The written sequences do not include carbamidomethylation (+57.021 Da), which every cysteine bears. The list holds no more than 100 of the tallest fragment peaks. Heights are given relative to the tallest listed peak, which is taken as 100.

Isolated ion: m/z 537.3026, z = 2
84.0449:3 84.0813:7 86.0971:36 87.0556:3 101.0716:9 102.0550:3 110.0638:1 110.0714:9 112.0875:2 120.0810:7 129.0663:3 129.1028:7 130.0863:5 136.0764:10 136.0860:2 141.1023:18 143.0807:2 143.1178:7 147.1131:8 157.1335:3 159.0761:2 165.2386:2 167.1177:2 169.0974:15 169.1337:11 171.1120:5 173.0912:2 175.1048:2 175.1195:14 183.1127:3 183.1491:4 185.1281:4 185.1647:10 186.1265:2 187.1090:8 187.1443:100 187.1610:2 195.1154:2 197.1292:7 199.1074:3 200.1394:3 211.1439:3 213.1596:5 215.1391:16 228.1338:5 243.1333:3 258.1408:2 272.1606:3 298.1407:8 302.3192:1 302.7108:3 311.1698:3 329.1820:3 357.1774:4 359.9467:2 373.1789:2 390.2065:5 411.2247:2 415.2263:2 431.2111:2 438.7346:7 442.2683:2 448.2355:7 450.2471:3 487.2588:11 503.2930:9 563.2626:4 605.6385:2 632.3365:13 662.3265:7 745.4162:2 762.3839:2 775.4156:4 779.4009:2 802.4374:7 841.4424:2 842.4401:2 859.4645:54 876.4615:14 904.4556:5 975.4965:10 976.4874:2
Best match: TLGGLEITNR
Est. probability: 99%
Other possibilities: none found
Modifications: none
Molecular formula: C45H80N14O16
Calculated mass: 1072.5877 Da
Share of listed intensity explained: 53%
Bond coverage: 7 of 9
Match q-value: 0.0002
Protein match: Hypoxia up-regulated protein 1 (CELE_T14G8.3, Q22515)
Position in protein: 263-272
Taxon: Caenorhabditis elegans
Observed mass: 1072.591 Da
Fragment ions: 84.0449 -> Imm-E-H2O; 86.0971 -> Imm-L/I; 87.0556 -> Imm-N; 102.0550 -> Imm-E; 112.0875 -> Imm-R-NH3; 143.1178 -> internal LG-CO; 171.1120 -> internal LG; 175.1195 -> y1; 187.1443 -> a2; 197.1292 -> b2-H2O; 215.1391 -> b2; 228.1338 -> internal LGG; 243.1333 -> internal LE; 272.1606 -> b3; 311.1698 -> b4-H2O; 329.1820 -> b4; 357.1774 -> internal GGLE; 373.1789 -> y3-NH3; 390.2065 -> y3; 442.2683 -> b5; 503.2930 -> y4; 632.3365 -> y5; 745.4162 -> y6; 802.4374 -> y7; 842.4401 -> y8-NH3; 859.4645 -> y8

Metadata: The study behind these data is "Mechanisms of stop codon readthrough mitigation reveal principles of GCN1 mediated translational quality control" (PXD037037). Organisms in this study: Caenorhabditis elegans and Homo sapiens. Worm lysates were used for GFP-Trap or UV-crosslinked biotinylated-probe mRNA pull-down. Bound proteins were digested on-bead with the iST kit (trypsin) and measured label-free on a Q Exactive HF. Protein cleavage by trypsin. Acquired on Q Exactive HF with HCD.